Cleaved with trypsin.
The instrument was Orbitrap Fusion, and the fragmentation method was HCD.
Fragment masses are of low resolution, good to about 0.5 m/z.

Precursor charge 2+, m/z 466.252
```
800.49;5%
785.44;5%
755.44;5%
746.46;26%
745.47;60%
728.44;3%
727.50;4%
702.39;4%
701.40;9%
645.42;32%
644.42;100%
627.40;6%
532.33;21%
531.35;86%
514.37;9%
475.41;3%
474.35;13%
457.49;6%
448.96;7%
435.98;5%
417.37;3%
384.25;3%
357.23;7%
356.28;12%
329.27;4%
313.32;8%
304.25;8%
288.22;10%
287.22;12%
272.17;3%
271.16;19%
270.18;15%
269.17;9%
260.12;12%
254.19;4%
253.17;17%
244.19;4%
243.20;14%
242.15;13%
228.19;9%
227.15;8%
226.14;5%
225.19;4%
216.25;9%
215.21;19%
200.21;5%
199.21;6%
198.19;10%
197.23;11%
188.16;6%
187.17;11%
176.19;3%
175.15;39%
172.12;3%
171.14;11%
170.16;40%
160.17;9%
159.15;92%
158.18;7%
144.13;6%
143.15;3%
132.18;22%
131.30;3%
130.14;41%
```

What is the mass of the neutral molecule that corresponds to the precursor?
930.489 Da, from (m/z − 1.00728) × 2.

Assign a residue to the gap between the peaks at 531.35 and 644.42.
Peak-to-peak difference 113.07; matches leucine or isoleucine (L/I), residue mass 113.08.

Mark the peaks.
158.18 y1-17, 175.15 y1, 260.12 a2, 270.18 b2-18, 271.16 b2-17, 287.22 y2-17, 288.22 b2, 304.25 y2, 417.37 y3, 474.35 y4, 475.41 y4 M+1, 531.35 y5, 532.33 y5 M+1, 627.40 y6-17, 644.42 y6, 645.42 y6 M+1, 727.50 y7-18, 745.47 y7, 746.46 y7 M+1

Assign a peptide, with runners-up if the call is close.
{"WTLGGIER": "confident"}

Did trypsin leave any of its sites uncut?
Zero.

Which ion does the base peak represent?
m/z 644.42 is labelled y6, which refers to the last 6 residues (LGGIER), charge 1+.

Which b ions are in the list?
b2.